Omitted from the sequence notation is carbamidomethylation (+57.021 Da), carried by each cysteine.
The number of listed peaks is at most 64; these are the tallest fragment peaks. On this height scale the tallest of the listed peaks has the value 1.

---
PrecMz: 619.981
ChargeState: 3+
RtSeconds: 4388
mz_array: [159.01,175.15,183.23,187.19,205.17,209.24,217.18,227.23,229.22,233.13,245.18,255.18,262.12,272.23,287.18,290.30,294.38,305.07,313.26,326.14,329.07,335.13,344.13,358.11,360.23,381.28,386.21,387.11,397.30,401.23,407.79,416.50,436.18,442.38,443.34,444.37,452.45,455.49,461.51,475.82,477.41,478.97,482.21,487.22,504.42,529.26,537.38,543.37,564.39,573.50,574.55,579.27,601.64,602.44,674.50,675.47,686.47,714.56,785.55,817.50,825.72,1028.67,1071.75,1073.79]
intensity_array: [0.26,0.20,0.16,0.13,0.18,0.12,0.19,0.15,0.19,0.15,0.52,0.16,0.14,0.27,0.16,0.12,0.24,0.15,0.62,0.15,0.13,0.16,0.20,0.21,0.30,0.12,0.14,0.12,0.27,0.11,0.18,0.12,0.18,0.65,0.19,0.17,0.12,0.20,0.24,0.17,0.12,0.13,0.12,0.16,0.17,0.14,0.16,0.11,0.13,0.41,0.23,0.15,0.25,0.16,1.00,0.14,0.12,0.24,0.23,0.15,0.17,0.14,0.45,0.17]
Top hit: TFHTGGIAGGGDITMGLPR
Confidence in the match: 0.99
Other candidates: -
Molecular formula: C80H128N24O25S | Matched intensity: 33% | Bonds covered: 11 of 18 | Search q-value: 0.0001 | Source protein: DNA-directed RNA polymerase subunit beta' (rpoC, Q9RVW0) | Stretches of unproven order: T1-H3, G5-I7, G16-L17
Annotation: 175.15 [y1], 272.23 [y2], 442.38 [y4], 573.50 [y5], 674.50 [y6], 1073.79 [y11], 386.21 [b3], 487.22 [b4], 714.56 [b7], 785.55 [b8], 478.97 [b11^2], 1071.75 [b12], 686.47 [y15^2 or a7], 443.34 [y4 13C], 675.47 [y6 13C]

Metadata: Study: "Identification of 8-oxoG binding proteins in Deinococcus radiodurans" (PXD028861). Organism of origin: Deinococcus radiodurans R1 = ATCC 13939 = DSM 20539. The digestion used trypsin. Fragmentation type: HCD. Fragment m/z values are accurate only to about 0.5.